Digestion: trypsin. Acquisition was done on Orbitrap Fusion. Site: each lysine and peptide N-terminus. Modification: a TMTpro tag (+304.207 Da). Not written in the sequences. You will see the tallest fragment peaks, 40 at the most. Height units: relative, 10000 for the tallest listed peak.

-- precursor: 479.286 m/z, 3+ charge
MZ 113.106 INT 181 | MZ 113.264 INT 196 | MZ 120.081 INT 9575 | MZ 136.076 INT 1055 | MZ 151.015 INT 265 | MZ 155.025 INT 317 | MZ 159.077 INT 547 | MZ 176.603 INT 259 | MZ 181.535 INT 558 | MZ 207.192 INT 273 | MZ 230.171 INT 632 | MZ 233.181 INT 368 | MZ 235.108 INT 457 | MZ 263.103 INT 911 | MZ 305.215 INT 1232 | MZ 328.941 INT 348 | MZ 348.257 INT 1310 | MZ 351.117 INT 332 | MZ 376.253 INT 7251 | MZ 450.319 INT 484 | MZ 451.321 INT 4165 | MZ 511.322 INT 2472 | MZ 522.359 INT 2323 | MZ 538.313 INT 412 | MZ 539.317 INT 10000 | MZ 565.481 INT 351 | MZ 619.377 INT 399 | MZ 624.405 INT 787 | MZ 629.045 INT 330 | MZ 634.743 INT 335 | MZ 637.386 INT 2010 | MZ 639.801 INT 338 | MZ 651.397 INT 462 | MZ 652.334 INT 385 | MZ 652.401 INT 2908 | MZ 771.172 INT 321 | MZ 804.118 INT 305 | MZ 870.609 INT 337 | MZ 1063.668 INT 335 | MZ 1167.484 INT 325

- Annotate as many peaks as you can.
  m/z 451.321: y(1)+ +K
m/z 522.359: y(2)+ +A
m/z 637.386: y(3)+ +D
m/z 376.253: b(1)+ +A
m/z 539.317: b(2)+ +Y
m/z 652.401: b(3)+ +I
m/z 619.377: y(3)-H2O+
m/z 348.257: a(1)+
m/z 511.322: a(2)+
m/z 624.405: a(3)+
m/z 235.108: internal-FD-CO
m/z 263.103: internal-FD
m/z 120.081: imm F
m/z 136.076: imm Y
m/z 305.215: tag ion

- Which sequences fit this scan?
  1. AYIFDAK, 98%

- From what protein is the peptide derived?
  Rabenosyn-5 (Rbsn, Q80Y56), residues 747 to 753.

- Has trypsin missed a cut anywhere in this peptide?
  Zero missed sites.

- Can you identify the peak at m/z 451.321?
  The peak at m/z 451.321 comes from y(1)+, that is, the last residue (K), charge 1+.

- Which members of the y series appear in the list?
  y1, y2 and y3.